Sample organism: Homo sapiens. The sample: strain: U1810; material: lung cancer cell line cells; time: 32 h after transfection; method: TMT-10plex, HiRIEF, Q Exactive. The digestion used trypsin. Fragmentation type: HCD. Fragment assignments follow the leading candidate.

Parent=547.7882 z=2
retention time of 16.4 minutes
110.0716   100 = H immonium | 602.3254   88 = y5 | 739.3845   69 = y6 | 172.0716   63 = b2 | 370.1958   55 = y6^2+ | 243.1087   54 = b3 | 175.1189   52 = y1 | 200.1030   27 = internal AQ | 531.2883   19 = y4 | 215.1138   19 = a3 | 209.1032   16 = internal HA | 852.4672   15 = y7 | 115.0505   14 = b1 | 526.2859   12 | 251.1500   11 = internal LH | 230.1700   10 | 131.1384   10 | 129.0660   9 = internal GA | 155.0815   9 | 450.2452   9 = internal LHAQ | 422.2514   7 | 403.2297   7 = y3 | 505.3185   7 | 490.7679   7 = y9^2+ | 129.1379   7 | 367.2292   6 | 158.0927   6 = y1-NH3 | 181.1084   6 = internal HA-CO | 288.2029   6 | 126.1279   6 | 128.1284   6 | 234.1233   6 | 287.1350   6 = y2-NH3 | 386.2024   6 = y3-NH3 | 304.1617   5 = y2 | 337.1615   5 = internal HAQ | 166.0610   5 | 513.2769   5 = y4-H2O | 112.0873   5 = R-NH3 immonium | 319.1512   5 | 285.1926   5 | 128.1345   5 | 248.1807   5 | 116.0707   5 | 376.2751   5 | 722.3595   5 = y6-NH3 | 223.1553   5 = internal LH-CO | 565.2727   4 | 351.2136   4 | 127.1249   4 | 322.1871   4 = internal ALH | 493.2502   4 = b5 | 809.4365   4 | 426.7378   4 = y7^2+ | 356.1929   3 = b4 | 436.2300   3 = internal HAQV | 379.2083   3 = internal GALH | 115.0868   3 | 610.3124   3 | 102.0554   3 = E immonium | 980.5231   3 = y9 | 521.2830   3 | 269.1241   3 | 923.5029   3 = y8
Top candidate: (carb)-AGALHAQVER
Conf.: confident, 99%
Close rivals: none found
Mods: carbamylation on the N-terminus | Elemental formula: C45H75N17O15 | Calculated mass: 1093.5629 Da | Precursor error: -0.9 ppm | Intensity explained: 82% | Bonds covered: 9 of 9 | Protein match: Myb-binding protein 1A (MYBBP1A, Q9BQG0) | Location: 897-906 | Species: Homo sapiens | Measured neutral mass: 1093.562 Da